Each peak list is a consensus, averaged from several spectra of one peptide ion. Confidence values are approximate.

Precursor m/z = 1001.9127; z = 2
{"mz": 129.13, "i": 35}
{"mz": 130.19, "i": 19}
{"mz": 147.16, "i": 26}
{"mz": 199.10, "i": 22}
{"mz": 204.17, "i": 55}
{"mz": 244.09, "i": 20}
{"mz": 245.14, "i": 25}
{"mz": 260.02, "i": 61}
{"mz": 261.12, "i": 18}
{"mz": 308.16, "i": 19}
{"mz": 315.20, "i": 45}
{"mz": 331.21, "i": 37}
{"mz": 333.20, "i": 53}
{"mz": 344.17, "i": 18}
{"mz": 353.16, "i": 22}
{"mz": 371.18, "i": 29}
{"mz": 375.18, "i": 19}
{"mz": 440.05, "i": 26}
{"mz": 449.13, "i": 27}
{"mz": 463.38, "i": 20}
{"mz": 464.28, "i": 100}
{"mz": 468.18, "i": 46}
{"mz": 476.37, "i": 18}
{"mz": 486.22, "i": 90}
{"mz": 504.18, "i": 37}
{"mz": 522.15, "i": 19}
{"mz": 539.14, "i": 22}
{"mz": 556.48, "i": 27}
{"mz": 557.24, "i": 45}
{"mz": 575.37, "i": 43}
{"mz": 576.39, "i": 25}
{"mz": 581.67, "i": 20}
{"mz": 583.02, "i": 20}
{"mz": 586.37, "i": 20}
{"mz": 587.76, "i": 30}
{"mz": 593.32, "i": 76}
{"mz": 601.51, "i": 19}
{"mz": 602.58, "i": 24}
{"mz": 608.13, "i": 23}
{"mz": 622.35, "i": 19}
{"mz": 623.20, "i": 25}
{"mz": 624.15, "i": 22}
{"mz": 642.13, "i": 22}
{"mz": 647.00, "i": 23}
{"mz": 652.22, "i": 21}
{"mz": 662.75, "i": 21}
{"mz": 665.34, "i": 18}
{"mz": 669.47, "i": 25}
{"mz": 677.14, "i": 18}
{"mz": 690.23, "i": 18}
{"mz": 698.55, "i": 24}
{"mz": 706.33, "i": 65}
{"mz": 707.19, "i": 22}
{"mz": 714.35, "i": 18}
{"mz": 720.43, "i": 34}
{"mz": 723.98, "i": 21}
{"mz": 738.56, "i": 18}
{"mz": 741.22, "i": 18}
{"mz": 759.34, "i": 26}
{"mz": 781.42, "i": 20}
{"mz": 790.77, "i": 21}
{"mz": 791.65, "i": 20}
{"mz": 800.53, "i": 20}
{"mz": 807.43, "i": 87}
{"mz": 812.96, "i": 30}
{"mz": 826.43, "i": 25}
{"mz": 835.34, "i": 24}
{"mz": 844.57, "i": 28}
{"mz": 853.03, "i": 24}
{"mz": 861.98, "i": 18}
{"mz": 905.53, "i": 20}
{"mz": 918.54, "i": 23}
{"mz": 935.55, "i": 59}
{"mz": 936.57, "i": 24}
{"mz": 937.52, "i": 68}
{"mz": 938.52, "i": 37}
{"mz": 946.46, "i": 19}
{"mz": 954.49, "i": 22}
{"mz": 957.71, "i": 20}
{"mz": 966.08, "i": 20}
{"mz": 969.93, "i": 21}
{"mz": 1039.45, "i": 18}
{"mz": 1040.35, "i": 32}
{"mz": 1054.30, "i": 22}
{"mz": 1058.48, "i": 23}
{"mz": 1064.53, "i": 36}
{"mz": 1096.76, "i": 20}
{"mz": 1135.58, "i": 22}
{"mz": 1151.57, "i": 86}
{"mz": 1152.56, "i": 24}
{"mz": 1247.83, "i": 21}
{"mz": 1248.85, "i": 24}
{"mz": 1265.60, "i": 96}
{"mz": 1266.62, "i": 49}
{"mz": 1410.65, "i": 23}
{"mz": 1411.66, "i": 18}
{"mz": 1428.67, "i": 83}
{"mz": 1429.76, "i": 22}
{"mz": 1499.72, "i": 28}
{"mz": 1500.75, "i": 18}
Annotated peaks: 129.13: y1-H2O+; 147.16: y1+; 204.17: y2+; 245.14: b2+; 333.20: y3+; 371.18: b4-H2O+; 464.28: y4+; 486.22: b5-H2O+; 504.18: b5+; 557.24: b6-H2O+; 575.37: b6+; 593.32: y5+; 706.33: y6+; 707.19: y6+ isotope; 807.43: y7+; 835.34: b8-NH3+; 935.55: y8+; 936.57: y8+ isotope; 937.52: y17++; 1064.53: y9+; 1151.57: y10+; 1152.56: y10+ isotope; 1265.60: y11+; 1266.62: y11+ isotope; 1410.65: b13+; 1428.67: y12+; 1429.76: y12+ isotope; 1499.72: y13+; 1500.75: y13+ isotope
Call: EDSGDAYNSEQTLEMEGK
Probability correct: 99%
Modified residues: none
Matched intensity: 46%
Stretches of unproven order: S3-D5

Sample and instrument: Organism of origin: Zea mays. Tandem mass spectra were obtained by HCD. The fragment scans are low resolution (about ±0.5 m/z).